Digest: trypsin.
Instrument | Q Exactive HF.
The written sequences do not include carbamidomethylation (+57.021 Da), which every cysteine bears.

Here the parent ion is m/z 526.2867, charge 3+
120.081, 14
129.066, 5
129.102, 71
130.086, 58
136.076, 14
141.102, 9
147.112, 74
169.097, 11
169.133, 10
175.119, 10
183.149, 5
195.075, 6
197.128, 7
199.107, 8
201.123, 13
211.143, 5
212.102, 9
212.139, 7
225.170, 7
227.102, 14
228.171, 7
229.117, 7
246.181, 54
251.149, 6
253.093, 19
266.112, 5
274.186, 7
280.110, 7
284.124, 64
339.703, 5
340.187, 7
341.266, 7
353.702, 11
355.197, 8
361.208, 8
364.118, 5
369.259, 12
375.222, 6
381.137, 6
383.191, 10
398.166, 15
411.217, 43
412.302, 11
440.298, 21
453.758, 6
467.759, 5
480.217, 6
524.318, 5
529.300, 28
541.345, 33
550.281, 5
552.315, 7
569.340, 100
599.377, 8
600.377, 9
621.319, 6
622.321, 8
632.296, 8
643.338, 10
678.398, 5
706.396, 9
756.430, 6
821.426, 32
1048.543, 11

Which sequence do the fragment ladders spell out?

Precursor m/z = 526.2867, charge = 3+, neutral mass = 1575.838 Da.

y ladder, read from the C-terminal end, beginning with water plus a proton (19.018):
y1 147.112: +128.094 = K
y2 246.181: +99.069 = V
y3 361.208: +115.027 = D
y5 529.300: +168.092 = a gap (could be A + P, in either order)
y6 643.338: +114.038 = N
y7 756.430: +113.092 = L/I
Remainder from the last y ion to MH+: 820.42 = a stretch that the mass alone does not identify

Reading the b ions from the N-terminus, with a proton (1.007) as the start:
b ion 369.259: +368.252 = a stretch that the mass alone does not identify
b ion 440.298: +71.039 = A
b ion 569.340: +129.042 = E
b ion 706.396: +137.056 = H
b ion 821.426: +115.030 = D
b ion 1048.543: +227.117 = a gap (could be L/I + N, or Q + V, in either order)

These singly charged ions give only part of the sequence: <368.252>AEHDLN<168.092>DVK. L stands for leucine or isoleucine, which have the same mass.

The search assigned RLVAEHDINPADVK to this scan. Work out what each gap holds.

368.252 Da is RLV, whose residues add up to 368.254.
168.092 Da is PA, whose residues add up to 168.090.
Total: 1575.837 Da calculated, 1575.838 Da from the precursor.

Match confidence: 99%
Explained peaks: y(1)-H2O 129.102 | y(1)-NH3 130.086 | int(PA-CO) 141.102 | y(1) 147.112 | int(PA) 169.097 | int(DI-CO) 201.123 | int(NP) 212.102 | b(4)-NH3²⁺ 212.139 | y(2)-H2O 228.171 | int(DI) 229.117 | y(2) 246.181 | int(HD) 253.093 | int(PAD) 284.124 | a(3) 341.266 | b(6)²⁺ 353.702 | y(3) 361.208 | b(3) 369.259 | int(PADV) 383.191 | int(NPAD) 398.166 | b(7)²⁺ 411.217 | a(4) 412.302 | b(4) 440.298 | b(8)²⁺ 467.759 | int(HDIN) 480.217 | y(5) 529.300 | a(5) 541.345 | b(5)-NH3 552.315 | b(5) 569.340 | y(6) 643.338 | b(6) 706.396 | y(7) 756.430 | b(7) 821.426 | b(9) 1048.543